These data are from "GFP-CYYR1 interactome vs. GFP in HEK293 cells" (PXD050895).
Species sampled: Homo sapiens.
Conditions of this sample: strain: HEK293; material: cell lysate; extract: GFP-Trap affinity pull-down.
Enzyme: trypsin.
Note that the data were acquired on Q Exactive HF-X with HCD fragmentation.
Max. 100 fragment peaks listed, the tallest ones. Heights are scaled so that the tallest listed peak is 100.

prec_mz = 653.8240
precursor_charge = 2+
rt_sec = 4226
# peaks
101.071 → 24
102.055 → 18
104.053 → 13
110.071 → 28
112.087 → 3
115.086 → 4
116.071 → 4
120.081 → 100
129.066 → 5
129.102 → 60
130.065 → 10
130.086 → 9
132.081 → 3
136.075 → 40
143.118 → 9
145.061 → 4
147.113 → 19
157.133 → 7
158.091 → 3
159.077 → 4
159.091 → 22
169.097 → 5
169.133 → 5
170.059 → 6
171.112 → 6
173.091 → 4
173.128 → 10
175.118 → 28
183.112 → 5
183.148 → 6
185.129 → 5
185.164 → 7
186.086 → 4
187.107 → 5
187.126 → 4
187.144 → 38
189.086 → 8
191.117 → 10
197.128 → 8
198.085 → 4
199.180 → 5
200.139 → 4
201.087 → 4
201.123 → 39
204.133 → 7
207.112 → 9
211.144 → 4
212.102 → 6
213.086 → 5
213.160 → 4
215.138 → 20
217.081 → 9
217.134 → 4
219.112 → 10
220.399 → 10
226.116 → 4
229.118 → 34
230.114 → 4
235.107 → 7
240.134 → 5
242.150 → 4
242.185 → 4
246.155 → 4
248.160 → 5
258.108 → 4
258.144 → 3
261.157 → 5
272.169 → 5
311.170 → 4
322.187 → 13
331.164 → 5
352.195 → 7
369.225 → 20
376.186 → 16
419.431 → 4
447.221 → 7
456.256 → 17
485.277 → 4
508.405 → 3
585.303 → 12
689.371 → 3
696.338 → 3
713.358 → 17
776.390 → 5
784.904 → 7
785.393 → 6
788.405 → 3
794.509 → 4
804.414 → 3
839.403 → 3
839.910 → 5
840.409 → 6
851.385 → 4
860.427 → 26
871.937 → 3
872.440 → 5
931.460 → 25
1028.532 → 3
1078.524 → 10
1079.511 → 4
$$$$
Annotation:
175.118	y1
272.169	y2
369.225	y3
456.256	y4
585.303	y5
713.358	y6
860.427	y7
931.460	y8
1078.524	y9
229.118	b2
376.186	b3
447.221	b4
851.385	b7
158.091	y1-NH3
352.195	y3-NH3
696.338	y6-NH3
201.123	a2
101.071	Imm-Q
102.055	Imm-E
112.087	Imm-R-NH3
120.081	Imm-F
What it could be: {"DLFAFQESPPR": 0.99}
PTMs: none
Monoisotopic mass: 1305.6354 Da
Precursor error: -1.5 ppm
Matched intensity: 40%
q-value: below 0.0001
Protein match: Serine/threonine-protein kinase Nek4 (NEK4, P51957)
Location: 556-566
Taxon: Homo sapiens